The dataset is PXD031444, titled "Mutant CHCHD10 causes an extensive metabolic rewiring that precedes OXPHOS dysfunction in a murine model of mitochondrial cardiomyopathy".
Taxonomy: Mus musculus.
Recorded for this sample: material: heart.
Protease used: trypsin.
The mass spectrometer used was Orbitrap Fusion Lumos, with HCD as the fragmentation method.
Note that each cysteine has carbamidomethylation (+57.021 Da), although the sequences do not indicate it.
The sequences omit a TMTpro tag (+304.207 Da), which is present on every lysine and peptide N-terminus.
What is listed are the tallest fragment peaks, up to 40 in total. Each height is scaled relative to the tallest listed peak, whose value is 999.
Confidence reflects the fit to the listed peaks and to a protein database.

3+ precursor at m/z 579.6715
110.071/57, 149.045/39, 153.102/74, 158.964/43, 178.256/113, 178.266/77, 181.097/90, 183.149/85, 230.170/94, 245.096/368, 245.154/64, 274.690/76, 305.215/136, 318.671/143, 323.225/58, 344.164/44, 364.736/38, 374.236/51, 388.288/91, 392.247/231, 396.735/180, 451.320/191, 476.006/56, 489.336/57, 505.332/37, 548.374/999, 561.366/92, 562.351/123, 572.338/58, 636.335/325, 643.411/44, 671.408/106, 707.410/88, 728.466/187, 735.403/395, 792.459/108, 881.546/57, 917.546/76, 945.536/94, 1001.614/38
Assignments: 548.374 is y2, 735.403 is b4, 245.096 is int PM(+15.99), 636.335 is b3, 392.247 is b1, 451.320 is y1, 728.466 is y4-64, 396.735 is y4(2+), 305.215 is tag ion, 792.459 is y4, 671.408 is b4-64, 945.536 is b6, 707.410 is a4, 274.690 is y2(2+), 917.546 is a6, 572.338 is b3-64, 881.546 is b6-64, 344.164 is int PM(+15.99)V, 364.736 is y4-64(2+)
ID: SPM(+15.99)VPLPM(+15.99)PK 99%
Modified residues: oxidation on M3 and oxidation on M8
Chemical formula: C66[13C]14H135N13[15N]4O20S2
Precursor mass error: +3.7 ppm
Intensity explained: 71%
Cleavages seen: 6 of 9
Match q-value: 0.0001
From protein: Carnitine O-acetyltransferase (Crat, P47934)
Residues: 370-379
Measured neutral mass: 1735.993 Da